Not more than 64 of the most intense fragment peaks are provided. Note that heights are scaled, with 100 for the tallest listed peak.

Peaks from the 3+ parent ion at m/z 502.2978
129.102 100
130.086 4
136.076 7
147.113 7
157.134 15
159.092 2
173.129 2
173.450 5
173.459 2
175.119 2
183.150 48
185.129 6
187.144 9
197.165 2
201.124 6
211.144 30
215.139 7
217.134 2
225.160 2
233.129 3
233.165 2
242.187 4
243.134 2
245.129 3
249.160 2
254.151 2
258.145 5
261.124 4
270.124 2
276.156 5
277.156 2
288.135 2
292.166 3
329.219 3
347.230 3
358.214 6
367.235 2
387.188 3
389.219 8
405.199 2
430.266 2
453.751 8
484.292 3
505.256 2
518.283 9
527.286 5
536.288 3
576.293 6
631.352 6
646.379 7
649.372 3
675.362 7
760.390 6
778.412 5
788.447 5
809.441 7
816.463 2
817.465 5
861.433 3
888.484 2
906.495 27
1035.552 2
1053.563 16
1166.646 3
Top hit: LKPIFPYKLEEK, probability 0.99
Modified residues: none | Elemental formula: C74H117N15O18 | Theoretical neutral mass: 1503.8701 Da | Precursor mass error: +1.0 ppm | Intensity explained: 53% | Backbone bonds with an ion: 10 of 11 | Stretches of unproven order: L1-K2
Ion assignments: 147.113 [y1], 276.156 [y2], 405.199 [y3], 518.283 [y4], 646.379 [y5], 809.441 [y6], 906.495 [y7], 453.751 [y7^2], 1053.563 [y8], 527.286 [y8^2], 1166.646 [y9], 242.187 [b2], 129.102 [y1-18], 130.086 [y1-17], 258.145 [y2-18], 387.188 [y3-18], 888.484 [y7-18], 1035.552 [y8-18], 225.160 [b2-17], 358.214 [int PIF], 389.219 [int PYK], 536.288 [int FPYK], 760.390 [int PYKLEE], 136.076 [imm Y]
Another precursor seems to contribute: TLIVAGLC(cam)R (2+, m/z 501.79): 175.119 [y1], 215.139 [b2], 505.256 [y4], 576.293 [y5], 675.362 [y6], 788.447 [y7]

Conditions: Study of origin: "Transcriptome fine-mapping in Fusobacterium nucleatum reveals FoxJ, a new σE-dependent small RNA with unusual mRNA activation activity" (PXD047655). The material is from Fusobacterium nucleatum subsp. nucleatum ATCC 23726. Recorded for this sample: strain: ATCC 23726; material: cells; genome: NZ_CP028109.1. The proteins had been digested by trypsin. Spectra were recorded on Orbitrap Fusion using HCD fragmentation.